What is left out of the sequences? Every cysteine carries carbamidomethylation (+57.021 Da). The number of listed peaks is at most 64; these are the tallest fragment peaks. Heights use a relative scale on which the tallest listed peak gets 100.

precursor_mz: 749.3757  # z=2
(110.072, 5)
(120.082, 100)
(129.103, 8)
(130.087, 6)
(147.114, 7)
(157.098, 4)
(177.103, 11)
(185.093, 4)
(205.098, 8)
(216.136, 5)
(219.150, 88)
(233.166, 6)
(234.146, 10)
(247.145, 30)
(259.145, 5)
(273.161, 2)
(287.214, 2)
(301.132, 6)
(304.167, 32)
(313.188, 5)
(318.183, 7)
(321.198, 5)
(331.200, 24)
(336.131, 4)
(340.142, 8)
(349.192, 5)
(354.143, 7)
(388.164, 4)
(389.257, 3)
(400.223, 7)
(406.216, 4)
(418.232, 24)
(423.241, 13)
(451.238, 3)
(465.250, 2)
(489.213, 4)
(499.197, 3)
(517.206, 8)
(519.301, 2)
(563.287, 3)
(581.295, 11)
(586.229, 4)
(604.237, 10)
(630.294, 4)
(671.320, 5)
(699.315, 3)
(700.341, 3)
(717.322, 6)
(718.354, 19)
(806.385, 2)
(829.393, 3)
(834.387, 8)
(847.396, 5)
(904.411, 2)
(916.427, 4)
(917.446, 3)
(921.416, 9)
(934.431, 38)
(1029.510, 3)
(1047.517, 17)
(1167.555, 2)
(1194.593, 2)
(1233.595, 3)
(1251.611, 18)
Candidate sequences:
1. FVGFISQ(+0.98)HYSPSK (99%)
Mods: deamidation on Q7
Formula: C71H100N16O20
Mass error: +4.6 ppm
Explained intensity: 84%
Cleavages seen: 11 of 12
Protein match: Raftlin-2 (RFTN2, Q52LD8)
Species: Homo sapiens
Measured neutral mass: 1496.737 Da
Order not fixed by the main ion series: F1-V2
Peaks accounted for: Imm-H 110.072, Imm-F 120.082, y1-H2O 129.103, y1-NH3 130.087, y1 147.114, internal VG 157.098, internal GF-CO 177.103, internal SP 185.093, internal GF 205.098, y2-H2O 216.136, a2 219.150, y2 234.146, b2 247.145, internal HY 301.132, b3 304.167, y3-H2O 313.188, internal GFI 318.183, y3 331.200, internal SQ(+0.98)H-H2O 336.131, internal SQ(+0.98)H 354.143, internal HYS 388.164, y4-H2O 400.223, y4 418.232, a4 423.241, b4 451.238, internal SQ(+0.98)HY 517.206, y5-H2O 563.287, y5 581.295, y6-H2O 700.341, y6 718.354, y7-H2O 829.393, y7 847.396, y8-H2O 916.427, y8 934.431, y9-H2O 1029.510, y9 1047.517, b10 1167.555, y10 1194.593, y11-H2O 1233.595, y11 1251.611

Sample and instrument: The sample material stems from Homo sapiens. Proteolytic enzyme: trypsin. Peptides were fragmented with HCD.